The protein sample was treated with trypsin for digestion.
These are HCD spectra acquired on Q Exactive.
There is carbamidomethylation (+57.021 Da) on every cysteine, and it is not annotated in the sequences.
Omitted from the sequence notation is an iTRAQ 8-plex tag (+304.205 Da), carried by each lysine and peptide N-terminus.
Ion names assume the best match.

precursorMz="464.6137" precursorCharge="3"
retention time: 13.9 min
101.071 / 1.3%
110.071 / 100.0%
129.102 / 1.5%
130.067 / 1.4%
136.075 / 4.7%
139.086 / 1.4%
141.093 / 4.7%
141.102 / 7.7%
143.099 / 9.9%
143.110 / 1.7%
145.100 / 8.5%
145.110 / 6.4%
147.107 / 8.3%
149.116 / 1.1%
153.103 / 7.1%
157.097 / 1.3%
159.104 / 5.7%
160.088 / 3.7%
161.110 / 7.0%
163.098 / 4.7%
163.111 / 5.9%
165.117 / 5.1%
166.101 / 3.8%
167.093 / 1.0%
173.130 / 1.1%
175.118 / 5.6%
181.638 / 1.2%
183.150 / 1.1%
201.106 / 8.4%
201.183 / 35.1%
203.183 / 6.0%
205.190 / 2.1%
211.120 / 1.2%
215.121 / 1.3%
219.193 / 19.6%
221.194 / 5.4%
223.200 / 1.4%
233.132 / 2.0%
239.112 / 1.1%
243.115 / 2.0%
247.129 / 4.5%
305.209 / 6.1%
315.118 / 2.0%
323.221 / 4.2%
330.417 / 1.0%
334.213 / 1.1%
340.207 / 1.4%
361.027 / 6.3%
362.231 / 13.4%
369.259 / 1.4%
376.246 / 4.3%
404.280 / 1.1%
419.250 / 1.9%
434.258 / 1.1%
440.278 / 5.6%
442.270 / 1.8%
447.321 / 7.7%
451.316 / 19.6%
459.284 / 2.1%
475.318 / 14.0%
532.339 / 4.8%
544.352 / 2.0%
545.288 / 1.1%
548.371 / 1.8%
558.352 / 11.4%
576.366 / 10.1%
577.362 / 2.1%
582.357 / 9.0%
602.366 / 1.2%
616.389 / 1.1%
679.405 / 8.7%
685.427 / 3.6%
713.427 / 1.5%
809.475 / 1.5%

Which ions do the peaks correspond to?
110.071,imm. H
451.316,y1
475.318,b2
362.231,b1
558.352,b3-H2O
576.366,b3
582.357,y2
679.405,y3
447.321,a2
305.209,whole tag
685.427,a4
548.371,a3
713.427,b4
340.207,y3++
211.120,int. TH-CO
239.112,int. TH

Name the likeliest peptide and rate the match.
- GLTHPMK (confidence 0.95)